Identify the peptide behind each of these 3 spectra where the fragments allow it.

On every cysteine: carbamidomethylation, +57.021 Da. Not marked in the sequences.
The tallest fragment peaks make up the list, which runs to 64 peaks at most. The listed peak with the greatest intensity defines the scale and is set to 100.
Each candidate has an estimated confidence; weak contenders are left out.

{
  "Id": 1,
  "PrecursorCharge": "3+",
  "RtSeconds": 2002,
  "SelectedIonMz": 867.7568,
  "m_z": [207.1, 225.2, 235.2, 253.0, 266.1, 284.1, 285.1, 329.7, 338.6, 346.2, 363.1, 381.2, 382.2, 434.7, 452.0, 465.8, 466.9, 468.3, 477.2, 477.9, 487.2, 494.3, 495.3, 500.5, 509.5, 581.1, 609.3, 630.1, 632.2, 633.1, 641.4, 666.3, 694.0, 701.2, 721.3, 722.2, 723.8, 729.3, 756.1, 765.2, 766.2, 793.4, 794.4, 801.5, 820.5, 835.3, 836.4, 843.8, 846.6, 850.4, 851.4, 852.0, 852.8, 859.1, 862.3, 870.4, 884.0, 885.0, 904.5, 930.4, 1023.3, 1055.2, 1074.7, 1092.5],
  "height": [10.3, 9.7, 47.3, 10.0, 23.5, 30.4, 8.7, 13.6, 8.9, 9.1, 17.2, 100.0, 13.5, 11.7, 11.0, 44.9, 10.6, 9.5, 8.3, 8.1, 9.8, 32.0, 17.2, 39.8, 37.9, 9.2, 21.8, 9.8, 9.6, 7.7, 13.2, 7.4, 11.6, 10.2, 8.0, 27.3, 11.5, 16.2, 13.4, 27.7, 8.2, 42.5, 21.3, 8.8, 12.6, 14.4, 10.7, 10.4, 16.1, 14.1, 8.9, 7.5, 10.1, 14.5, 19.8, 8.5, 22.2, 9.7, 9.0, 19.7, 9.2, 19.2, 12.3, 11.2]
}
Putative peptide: RGMM(ox)TTVHSYTNDQQILDLPHK (confidence 60%) or RGM(ox)MTTVHSYTNDQQILDLPHK (confidence 40%)
Same sequence; the site is what is uncertain.
Protein's organism: Bacillus subtilis
Measured neutral mass: 2600.249 Da
Peak labels for the leading candidate:
  266.1 y2-H2O
  284.1 y2
  363.1 y3-H2O
  381.2 y3
  382.2 y3 iso1
  465.8 b8++ or b12+++
  494.3 y4
  509.5 b9++
  609.3 y5
  632.2 b11-H2O++
  641.4 b11++
  666.3 a6
  756.1 b13++
  793.4 b7
  794.4 b7 iso1
  884.0 b15++
  930.4 b8

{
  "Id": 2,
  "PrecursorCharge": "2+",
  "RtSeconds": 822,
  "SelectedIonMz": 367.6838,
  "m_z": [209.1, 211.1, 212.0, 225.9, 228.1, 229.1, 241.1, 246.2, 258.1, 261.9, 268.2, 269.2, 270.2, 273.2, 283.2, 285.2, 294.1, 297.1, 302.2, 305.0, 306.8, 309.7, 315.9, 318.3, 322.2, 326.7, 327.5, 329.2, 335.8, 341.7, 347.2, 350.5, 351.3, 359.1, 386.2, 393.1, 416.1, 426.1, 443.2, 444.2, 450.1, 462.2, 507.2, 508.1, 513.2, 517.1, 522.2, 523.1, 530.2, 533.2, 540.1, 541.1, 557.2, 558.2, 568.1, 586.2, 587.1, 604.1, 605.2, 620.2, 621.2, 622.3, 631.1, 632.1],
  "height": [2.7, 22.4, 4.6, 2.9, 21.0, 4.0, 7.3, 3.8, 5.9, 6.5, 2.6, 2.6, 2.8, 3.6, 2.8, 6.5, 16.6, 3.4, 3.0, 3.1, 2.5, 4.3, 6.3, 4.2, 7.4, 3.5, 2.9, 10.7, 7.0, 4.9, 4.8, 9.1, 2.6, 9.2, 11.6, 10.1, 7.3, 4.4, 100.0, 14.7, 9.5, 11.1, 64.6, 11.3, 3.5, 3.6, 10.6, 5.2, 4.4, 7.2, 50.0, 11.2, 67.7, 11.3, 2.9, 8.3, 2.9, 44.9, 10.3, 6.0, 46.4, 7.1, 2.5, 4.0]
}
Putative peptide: LNGGAM(ox)R (confidence 99%)
Mods: oxidation on M6
Protein's organism: Bacillus subtilis
Measured neutral mass: 733.353 Da
Peak labels:
  211.1 b2-NH3
  228.1 b2
  285.2 b3
  322.2 y2
  393.1 y3
  450.1 y4
  507.2 y5
  508.1 y5 iso1
  604.1 y6-NH3
  605.2 y6-NH3 iso1
  621.2 y6
  622.3 y6 iso1

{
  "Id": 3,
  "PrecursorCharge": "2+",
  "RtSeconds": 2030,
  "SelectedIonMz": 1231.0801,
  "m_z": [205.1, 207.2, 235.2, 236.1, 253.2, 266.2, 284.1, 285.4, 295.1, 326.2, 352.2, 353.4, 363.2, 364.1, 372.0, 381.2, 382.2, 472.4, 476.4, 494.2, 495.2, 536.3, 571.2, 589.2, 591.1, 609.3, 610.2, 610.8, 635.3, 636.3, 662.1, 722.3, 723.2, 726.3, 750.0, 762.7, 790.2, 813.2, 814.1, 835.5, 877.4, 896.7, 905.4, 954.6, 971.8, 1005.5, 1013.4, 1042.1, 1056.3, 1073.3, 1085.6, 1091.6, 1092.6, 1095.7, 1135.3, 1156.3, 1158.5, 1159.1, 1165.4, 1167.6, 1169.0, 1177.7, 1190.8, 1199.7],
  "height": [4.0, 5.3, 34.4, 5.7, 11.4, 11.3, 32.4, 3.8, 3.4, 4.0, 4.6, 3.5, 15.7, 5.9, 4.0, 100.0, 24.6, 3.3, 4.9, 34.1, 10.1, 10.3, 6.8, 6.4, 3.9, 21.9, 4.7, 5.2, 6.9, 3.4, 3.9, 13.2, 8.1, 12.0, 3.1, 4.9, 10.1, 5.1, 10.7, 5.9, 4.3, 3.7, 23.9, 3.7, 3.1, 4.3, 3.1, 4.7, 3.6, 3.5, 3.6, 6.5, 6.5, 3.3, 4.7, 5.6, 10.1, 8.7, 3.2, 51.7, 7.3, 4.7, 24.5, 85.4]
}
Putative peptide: GM(ox)M(ox)TTVHSYTNDQQILDLPHK (confidence 99%)
Mods: oxidation on M2 and oxidation on M3
Protein's organism: Bacillus subtilis
Measured neutral mass: 2460.146 Da
Peak labels:
  205.1 b2
  266.2 y2-H2O
  284.1 y2
  352.2 b3
  363.2 y3-H2O
  381.2 y3
  382.2 y3 iso1
  494.2 y4
  495.2 y4 iso1
  536.3 b5-H2O
  609.3 y5
  610.2 y5 iso1
  635.3 b6-H2O
  636.3 b6-H2O iso1
  722.3 y6
  723.2 y6 iso1
  790.2 b7
  814.1 b14++
  835.5 y7
  877.4 b8
  905.4 y15++
  954.6 y16++
  1091.6 y9
  1158.5 b20++

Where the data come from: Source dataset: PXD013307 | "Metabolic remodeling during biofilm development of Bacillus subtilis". The sample was sourced from Bacillus subtilis subsp. subtilis NCIB 3610 = ATCC 6051 = DSM 10. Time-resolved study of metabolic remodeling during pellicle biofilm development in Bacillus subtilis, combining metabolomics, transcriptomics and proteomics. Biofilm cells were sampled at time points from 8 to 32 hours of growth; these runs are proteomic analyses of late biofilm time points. Recorded for this sample: strain: NCIB 3610; material: pellicle biofilm cells; time: 32 h. The proteins had been digested by trypsin. Fragmented using HCD. Expect fragment mass errors of up to 0.5 m/z.